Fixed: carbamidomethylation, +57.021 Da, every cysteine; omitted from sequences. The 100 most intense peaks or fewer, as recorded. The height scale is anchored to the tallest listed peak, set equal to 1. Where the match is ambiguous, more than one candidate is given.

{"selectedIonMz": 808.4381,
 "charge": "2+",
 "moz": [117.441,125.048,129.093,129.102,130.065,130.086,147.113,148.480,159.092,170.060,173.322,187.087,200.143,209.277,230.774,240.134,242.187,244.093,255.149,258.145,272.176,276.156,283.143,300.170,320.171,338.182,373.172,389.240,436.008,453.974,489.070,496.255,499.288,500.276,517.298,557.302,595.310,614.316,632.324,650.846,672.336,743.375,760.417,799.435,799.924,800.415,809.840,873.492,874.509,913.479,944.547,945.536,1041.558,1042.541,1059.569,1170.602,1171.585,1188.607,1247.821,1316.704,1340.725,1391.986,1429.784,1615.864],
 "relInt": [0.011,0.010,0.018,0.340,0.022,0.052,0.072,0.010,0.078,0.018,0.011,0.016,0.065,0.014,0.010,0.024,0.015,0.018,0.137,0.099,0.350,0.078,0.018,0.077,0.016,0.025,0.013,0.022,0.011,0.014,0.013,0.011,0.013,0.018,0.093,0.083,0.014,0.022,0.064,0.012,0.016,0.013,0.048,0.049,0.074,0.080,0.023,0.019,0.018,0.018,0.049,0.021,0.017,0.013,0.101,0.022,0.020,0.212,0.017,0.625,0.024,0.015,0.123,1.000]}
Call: WLKEDALKDQIEK (99%)
Precursor mass error: -0.0 ppm | Explained intensity: 85% | Bond coverage: 12 of 12 | Source protein: Histidine kinase/HSP90-like ATPase domain-containing protein (NEMVEDRAFT_v1g181671, A7RT97) | Protein's organism: Nematostella vectensis | Neutral mass: 1614.862 Da
Labelled peaks: 129.10 y1-H2O | 130.09 y1-NH3 | 147.11 y1 | 159.09 imm W | 242.19 int. LK | 244.09 int. DQ | 258.15 y2-H2O | 272.18 a2 | 276.16 y2 | 300.17 b2 | 373.17 int. KED | 389.24 y3 | 499.29 y4-H2O | 500.28 y4-NH3 | 517.30 y4 | 557.30 b4 | 614.32 b10²⁺ | 632.32 y5 | 672.34 b5 | 743.38 b6 | 760.42 y6 | 799.44 precursor-H2O²⁺ | 799.92 precursor-NH3²⁺ | 873.49 y7 | 944.55 y8 | 1041.56 y9-H2O | 1042.54 y9-NH3 | 1059.57 y9 | 1170.60 y10-H2O | 1171.59 y10-NH3 | 1188.61 y10 | 1316.70 y11 | 1340.73 b11 | 1429.78 y12 | 1615.86 precursor

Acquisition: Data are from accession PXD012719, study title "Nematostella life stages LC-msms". This sample is of Nematostella vectensis origin. Digestion protease: trypsin. Recorded on Q Exactive. Note that fragments of known charge are reported as if singly charged.